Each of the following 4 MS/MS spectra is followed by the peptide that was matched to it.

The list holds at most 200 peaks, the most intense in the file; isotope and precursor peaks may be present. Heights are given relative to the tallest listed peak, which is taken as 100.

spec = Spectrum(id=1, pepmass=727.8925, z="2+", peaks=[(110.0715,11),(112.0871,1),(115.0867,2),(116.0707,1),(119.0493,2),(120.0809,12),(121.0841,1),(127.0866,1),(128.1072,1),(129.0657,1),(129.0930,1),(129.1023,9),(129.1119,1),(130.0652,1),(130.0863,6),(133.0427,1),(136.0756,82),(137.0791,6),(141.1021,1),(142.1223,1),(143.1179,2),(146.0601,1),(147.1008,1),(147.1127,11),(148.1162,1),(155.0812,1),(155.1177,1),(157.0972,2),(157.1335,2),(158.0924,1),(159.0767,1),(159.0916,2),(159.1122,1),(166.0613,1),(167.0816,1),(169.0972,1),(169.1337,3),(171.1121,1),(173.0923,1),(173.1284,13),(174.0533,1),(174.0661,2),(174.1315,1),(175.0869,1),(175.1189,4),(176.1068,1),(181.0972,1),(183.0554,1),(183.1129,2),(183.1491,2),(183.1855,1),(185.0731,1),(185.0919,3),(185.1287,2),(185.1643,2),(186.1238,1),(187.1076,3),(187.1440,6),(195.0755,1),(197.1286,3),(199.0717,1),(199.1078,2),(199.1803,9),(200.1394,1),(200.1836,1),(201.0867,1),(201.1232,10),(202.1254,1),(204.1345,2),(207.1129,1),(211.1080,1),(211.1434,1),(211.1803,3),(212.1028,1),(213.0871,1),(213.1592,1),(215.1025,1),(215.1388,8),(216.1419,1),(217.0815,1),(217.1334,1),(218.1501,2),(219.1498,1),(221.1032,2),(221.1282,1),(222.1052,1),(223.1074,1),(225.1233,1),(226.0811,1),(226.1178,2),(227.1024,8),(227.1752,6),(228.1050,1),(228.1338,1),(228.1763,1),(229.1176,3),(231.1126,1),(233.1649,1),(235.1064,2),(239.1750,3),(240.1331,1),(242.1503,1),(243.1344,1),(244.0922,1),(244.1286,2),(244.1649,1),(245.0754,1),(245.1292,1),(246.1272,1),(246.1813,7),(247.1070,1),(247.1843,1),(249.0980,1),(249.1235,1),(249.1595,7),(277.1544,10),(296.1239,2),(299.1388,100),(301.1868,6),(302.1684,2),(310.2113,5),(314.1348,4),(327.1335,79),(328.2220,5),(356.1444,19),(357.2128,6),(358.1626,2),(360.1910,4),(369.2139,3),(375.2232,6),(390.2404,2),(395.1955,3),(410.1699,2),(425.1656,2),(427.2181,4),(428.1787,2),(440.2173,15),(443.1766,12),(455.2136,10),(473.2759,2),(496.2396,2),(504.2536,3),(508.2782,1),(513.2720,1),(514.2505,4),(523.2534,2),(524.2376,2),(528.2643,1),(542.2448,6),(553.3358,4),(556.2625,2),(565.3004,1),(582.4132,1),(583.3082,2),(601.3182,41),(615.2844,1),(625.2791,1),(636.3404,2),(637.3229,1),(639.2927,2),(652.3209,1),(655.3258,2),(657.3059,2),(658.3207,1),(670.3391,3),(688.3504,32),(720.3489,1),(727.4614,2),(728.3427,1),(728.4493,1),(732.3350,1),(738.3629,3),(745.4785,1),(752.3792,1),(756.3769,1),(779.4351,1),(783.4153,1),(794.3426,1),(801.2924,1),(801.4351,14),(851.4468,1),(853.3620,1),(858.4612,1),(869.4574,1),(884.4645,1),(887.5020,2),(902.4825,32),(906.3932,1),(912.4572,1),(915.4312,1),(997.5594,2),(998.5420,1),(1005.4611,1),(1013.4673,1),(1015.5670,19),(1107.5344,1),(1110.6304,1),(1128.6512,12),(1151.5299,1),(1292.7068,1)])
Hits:
1. YYLLTISPEEVK: 0.99
Modified residues: none | Observed mass: 1453.770 Da | Order not fixed by the main ion series: P8-E9
Ion assignments:
m/z 299.1388: a2
m/z 136.0756: immonium Y
m/z 327.1335: b2
m/z 601.3182: y5
m/z 688.3504: y6
m/z 902.4825: y8
m/z 1015.5670: y9
m/z 356.1444: int(PEE)
m/z 440.2173: b3
m/z 801.4351: y7
m/z 173.1284: int(IS-CO)
m/z 443.1766: int(SPEE)
m/z 1128.6512: y10
m/z 147.1127: y1
m/z 455.2136: int(PEEV)
m/z 277.1544: int(YL)
m/z 201.1232: int(IS)
m/z 199.1803: int(LL-CO)
m/z 129.1023: y1-H2O
m/z 227.1024: int(PE)
m/z 215.1388: int(LT)
m/z 249.1595: int(YL-CO)
m/z 246.1813: y2
m/z 130.0863: y1-NH3
m/z 357.2128: y3-H2O
m/z 227.1752: int(LL)
m/z 137.0791: immonium Y iso1
m/z 375.2232: y3
m/z 187.1440: int(LT-CO)
m/z 310.2113: int(LLT-H2O)
m/z 328.2220: int(LLT)
m/z 314.1348: int(SPE)
m/z 427.2181: int(ISPE)
m/z 185.0919: int(SP)
m/z 197.1286: int(LT-H2O)
m/z 229.1176: int(EV)
m/z 670.3391: y6-H2O
m/z 583.3082: y5-H2O
m/z 199.1078: int(PE-CO)
m/z 296.1239: int(SPE-H2O)
m/z 302.1684: int(TIS)
m/z 636.3404: b5-H2O
m/z 183.1129: int(IS-H2O)
m/z 997.5594: y9-H2O
m/z 390.2404: int(YLL)
m/z 157.0972: int(SP-CO)
m/z 358.1626: int(EEV)
m/z 884.4645: y8-H2O
m/z 1110.6304: y10-H2O
m/z 228.1050: int(PE) iso1
m/z 228.1763: int(LL) iso1
m/z 174.1315: int(IS-CO) iso1
m/z 167.0816: int(SP-H2O)
m/z 247.1843: y2 iso1
m/z 998.5420: y9-NH3
m/z 200.1836: int(LL-CO) iso1
m/z 211.1080: int(EV-H2O)
m/z 202.1254: int(IS) iso1
m/z 148.1162: y1 iso1
m/z 216.1419: int(LT) iso1

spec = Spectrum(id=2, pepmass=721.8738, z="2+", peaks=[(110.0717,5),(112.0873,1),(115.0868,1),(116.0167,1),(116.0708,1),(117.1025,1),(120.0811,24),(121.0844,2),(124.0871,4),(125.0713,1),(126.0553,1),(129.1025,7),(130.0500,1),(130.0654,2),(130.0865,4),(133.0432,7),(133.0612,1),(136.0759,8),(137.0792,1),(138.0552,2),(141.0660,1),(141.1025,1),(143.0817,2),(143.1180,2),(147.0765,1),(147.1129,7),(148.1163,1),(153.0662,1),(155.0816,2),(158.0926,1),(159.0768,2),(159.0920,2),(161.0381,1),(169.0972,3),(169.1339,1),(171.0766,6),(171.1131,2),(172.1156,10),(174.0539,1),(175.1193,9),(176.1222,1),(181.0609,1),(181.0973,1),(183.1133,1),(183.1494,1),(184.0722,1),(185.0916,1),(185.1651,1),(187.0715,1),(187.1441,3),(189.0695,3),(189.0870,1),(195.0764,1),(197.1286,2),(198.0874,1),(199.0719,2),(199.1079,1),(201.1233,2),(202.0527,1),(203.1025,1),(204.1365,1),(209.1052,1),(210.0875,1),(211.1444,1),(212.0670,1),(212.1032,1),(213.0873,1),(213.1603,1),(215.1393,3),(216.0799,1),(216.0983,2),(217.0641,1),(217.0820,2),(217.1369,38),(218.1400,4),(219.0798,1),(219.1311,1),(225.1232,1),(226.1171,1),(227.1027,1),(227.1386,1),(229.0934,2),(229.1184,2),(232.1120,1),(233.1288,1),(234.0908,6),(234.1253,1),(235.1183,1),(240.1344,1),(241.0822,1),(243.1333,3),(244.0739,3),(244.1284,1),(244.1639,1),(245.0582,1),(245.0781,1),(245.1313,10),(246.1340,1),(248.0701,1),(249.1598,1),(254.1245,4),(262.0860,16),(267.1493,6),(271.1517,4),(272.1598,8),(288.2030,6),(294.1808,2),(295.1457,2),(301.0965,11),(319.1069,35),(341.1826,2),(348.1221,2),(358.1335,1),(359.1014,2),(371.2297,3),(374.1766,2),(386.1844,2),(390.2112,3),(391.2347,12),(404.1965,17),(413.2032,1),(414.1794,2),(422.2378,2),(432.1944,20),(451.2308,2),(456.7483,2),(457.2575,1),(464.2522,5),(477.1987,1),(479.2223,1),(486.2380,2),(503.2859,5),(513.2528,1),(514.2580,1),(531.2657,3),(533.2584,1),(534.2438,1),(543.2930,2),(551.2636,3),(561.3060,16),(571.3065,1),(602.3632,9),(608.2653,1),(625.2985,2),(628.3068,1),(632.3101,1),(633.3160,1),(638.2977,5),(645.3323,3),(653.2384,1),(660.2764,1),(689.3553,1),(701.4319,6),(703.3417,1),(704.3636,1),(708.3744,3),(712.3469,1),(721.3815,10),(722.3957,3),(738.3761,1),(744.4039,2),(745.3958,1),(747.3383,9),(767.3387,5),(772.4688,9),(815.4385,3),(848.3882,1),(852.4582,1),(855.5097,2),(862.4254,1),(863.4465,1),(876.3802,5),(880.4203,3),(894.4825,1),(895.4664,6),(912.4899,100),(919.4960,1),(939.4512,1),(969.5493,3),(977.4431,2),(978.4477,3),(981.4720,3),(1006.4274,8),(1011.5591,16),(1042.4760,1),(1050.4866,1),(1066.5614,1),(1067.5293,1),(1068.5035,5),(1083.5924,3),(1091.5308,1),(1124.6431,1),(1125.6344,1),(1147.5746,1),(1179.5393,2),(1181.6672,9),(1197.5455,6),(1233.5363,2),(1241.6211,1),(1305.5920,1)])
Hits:
1. C(cam)TGLVPAVNNELR: 0.99
Modified residues: carbamidomethylation on C1 | From protein: Telomerase reverse transcriptase (LOC118270793, A0A9R0D6U6) | Organism: Spodoptera frugiperda | Observed mass: 1441.733 Da | Order not fixed by the main ion series: C1-T2, N9-E11
Ion assignments:
m/z 912.4899: y8
m/z 319.1069: b3
m/z 432.1944: b4
m/z 404.1965: a4
m/z 262.0860: b2
m/z 1011.5591: y9
m/z 301.0965: b3-H2O
m/z 175.1193: y1
m/z 1181.6672: y11
m/z 272.1598: int(TGL)
m/z 133.0432: a1
m/z 234.0908: a2
m/z 288.2030: y2
m/z 895.4664: y8-NH3
m/z 531.2657: b5
m/z 645.3323: y5
m/z 215.1393: int(EL-CO)
m/z 815.4385: y7
m/z 244.0739: b2-H2O
m/z 371.2297: int(TGLV)
m/z 169.0972: int(PA)
m/z 243.1333: int(EL)
m/z 456.7483: y8++
m/z 414.1794: b4-H2O
m/z 229.0934: int(NN)
m/z 143.1180: int(GL-CO)
m/z 625.2985: int(PAVNNE)
m/z 171.1131: int(GL)
m/z 744.4039: y6
m/z 197.1286: int(VP)
m/z 159.0768: int(TG)
m/z 358.1335: int(NNE)
m/z 514.2580: y4-NH3
m/z 158.0926: y1-NH3
m/z 141.1025: int(PA-CO)
m/z 628.3068: b6
m/z 169.1339: int(VP-CO)
m/z 185.1651: int(LV-CO)
m/z 1124.6431: y10
m/z 894.4825: y8-H2O
m/z 513.2528: b5-H2O
m/z 225.1232: int(EL-H2O)
m/z 213.1603: int(LV)
m/z 176.1222: y1 iso1
m/z 141.0660: int(TG-H2O)
m/z 112.0873: immonium R-NH3

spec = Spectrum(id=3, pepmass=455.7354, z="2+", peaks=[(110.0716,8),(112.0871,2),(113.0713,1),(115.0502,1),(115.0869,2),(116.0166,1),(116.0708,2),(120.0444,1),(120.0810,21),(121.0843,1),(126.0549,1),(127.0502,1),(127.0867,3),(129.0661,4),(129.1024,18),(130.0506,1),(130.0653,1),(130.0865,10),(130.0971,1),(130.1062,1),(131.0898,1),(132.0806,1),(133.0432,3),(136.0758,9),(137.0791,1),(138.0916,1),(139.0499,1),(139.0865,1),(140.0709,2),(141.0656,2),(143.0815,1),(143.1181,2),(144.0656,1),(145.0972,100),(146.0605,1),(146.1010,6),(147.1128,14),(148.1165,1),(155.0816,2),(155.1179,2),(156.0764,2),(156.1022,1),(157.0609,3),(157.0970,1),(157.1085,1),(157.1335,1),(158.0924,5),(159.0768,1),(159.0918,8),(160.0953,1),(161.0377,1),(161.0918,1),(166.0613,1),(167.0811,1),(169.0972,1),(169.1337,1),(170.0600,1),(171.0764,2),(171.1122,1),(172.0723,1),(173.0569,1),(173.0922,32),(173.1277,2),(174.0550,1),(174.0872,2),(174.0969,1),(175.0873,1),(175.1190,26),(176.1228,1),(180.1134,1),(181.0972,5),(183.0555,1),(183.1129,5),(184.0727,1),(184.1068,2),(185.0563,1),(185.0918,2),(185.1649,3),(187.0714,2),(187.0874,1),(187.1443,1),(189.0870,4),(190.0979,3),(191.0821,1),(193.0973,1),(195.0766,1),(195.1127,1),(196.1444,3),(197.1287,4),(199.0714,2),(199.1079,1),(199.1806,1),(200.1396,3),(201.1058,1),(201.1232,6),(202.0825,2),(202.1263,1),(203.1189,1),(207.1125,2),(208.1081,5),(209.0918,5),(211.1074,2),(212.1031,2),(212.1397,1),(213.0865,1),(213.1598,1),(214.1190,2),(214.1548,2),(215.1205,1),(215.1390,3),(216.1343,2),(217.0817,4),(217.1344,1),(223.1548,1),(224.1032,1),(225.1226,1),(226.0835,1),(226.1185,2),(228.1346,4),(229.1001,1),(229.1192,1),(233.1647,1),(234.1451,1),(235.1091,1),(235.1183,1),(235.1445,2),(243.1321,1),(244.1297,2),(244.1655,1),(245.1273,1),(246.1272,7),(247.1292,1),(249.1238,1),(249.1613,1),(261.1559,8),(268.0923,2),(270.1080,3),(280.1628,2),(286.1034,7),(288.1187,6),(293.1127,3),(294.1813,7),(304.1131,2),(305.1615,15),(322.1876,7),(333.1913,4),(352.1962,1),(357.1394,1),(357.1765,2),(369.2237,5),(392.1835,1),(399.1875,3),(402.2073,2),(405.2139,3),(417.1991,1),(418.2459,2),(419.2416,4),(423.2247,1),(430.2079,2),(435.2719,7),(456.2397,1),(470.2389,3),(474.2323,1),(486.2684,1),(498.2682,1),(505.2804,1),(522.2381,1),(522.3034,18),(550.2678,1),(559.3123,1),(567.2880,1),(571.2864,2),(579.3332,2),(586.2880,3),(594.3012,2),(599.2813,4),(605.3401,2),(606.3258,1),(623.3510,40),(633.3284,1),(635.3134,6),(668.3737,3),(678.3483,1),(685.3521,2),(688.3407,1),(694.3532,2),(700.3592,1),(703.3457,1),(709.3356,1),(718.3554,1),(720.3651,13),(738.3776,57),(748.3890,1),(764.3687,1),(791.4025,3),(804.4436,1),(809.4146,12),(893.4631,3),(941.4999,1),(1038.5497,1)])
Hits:
1. TADTSIFR: 0.99
Modified residues: none | Observed mass: 909.456 Da | Order not fixed by the main ion series: none
Ion assignments:
m/z 145.0972: a2
m/z 738.3776: y6
m/z 623.3510: y5
m/z 173.0922: b2
m/z 175.1190: y1
m/z 120.0810: immonium F
m/z 522.3034: y4
m/z 305.1615: y2-NH3
m/z 720.3651: y6-H2O
m/z 809.4146: y7
m/z 322.1876: y2
m/z 286.1034: int(DTS-H2O)
m/z 435.2719: y3
m/z 288.1187: b3
m/z 146.1010: a2 iso1
m/z 201.1232: int(SI)
m/z 158.0924: y1-NH3
m/z 183.1129: int(SI-H2O)
m/z 217.0817: int(DT)
m/z 189.0870: int(TS)
m/z 405.2139: y7++
m/z 791.4025: y7-H2O
m/z 270.1080: b3-H2O
m/z 304.1131: int(DTS)
m/z 187.0714: int(AD)
m/z 171.0764: int(TS-H2O)
m/z 173.1277: int(SI-CO)
m/z 155.0816: b2-H2O
m/z 199.0714: int(DT-H2O)
m/z 112.0871: immonium R-NH3
m/z 605.3401: y5-H2O
m/z 418.2459: y3-NH3
m/z 159.0768: int(AD-CO)
m/z 121.0843: immonium F iso1
m/z 176.1228: y1 iso1
m/z 606.3258: y5-NH3
m/z 157.1085: y1-H2O
m/z 505.2804: y4-NH3
m/z 417.1991: int(DTSI)
m/z 161.0918: int(TS-CO)
m/z 202.1263: int(SI) iso1

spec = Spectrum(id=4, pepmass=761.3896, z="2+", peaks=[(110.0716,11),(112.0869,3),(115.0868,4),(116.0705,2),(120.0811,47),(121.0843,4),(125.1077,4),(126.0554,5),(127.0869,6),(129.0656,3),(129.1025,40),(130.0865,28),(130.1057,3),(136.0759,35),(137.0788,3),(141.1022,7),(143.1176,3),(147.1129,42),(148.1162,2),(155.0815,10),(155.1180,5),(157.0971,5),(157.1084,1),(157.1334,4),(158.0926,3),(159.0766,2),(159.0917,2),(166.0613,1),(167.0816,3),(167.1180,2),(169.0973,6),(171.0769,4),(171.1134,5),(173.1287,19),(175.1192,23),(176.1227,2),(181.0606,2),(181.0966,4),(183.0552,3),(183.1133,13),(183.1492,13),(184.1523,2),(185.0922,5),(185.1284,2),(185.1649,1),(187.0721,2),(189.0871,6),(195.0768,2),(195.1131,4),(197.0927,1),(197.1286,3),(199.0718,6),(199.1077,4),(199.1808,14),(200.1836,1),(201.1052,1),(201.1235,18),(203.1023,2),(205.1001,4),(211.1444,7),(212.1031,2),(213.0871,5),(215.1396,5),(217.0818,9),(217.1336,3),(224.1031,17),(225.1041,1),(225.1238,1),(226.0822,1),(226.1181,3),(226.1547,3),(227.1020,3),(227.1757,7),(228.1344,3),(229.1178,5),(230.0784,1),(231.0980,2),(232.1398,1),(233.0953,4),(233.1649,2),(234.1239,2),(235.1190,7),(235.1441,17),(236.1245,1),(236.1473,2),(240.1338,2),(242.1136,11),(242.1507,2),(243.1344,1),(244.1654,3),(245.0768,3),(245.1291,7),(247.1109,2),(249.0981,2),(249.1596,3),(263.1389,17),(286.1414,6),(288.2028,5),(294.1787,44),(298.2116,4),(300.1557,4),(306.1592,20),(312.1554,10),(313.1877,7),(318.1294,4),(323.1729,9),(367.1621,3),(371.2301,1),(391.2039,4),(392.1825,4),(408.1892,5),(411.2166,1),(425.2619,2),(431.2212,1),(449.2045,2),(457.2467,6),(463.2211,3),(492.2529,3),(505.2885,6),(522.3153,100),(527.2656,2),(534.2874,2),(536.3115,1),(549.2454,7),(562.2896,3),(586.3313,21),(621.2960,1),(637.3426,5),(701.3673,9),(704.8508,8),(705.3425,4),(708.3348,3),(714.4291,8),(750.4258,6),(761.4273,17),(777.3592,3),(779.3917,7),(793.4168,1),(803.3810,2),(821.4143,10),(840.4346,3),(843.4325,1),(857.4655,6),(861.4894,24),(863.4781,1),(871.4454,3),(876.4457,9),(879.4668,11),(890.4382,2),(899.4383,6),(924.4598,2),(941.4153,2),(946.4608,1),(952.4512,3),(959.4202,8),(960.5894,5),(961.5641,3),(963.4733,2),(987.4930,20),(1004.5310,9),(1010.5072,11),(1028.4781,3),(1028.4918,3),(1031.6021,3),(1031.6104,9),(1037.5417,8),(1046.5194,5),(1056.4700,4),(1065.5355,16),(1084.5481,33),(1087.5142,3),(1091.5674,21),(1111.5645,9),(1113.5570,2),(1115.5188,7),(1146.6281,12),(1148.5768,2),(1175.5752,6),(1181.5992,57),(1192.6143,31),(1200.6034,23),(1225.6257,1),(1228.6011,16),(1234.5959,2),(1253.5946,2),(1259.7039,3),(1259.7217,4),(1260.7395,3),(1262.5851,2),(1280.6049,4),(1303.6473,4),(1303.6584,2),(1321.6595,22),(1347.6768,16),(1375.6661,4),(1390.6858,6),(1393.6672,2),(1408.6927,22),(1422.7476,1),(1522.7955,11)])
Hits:
1. LSETSFRPFYFK: 0.99
Modified residues: none | Observed mass: 1520.765 Da | Order not fixed by the main ion series: P8-F9
Ion assignments:
m/z 120.0811: immonium F
m/z 294.1787: y2
m/z 147.1129: y1
m/z 129.1025: y1-H2O
m/z 136.0759: immonium Y
m/z 1192.6143: y9
m/z 130.0865: y1-NH3
m/z 1200.6034: a10
m/z 1408.6927: y11
m/z 1321.6595: y10
m/z 1091.5674: y8
m/z 173.1287: a2
m/z 201.1235: b2
m/z 1228.6011: b10
m/z 1065.5355: b9
m/z 1347.6768: a11
m/z 183.1133: b2-H2O
m/z 821.4143: b7
m/z 312.1554: b3-H2O
m/z 1004.5310: y7
m/z 701.3673: y5
m/z 704.8508: y11++
m/z 1037.5417: a9
m/z 457.2467: y3
m/z 857.4655: y6
m/z 1390.6858: y11-H2O
m/z 408.1892: int(PFY)
m/z 1303.6473: y10-H2O
m/z 1375.6661: b11
m/z 318.1294: int(SET)
m/z 121.0843: immonium F iso1
m/z 137.0788: immonium Y iso1
m/z 492.2529: int(TSFR)
m/z 840.4346: y6-NH3
m/z 130.1057: y1-H2O iso1
m/z 112.0869: immonium R-NH3
m/z 148.1162: y1 iso1
m/z 411.2166: b7++
m/z 793.4168: a7

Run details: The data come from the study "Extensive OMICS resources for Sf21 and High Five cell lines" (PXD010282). Organisms in this study: Spodoptera frugiperda and Trichoplusia ni. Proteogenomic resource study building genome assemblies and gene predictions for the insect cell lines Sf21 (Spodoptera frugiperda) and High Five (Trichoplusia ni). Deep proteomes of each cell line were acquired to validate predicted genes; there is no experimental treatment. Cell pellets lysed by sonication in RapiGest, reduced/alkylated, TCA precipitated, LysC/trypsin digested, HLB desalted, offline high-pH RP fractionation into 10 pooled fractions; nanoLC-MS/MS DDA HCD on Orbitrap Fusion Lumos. Enzyme used for proteolysis: trypsin. Fragments with a clear isotope pattern were recalculated as singly charged ions.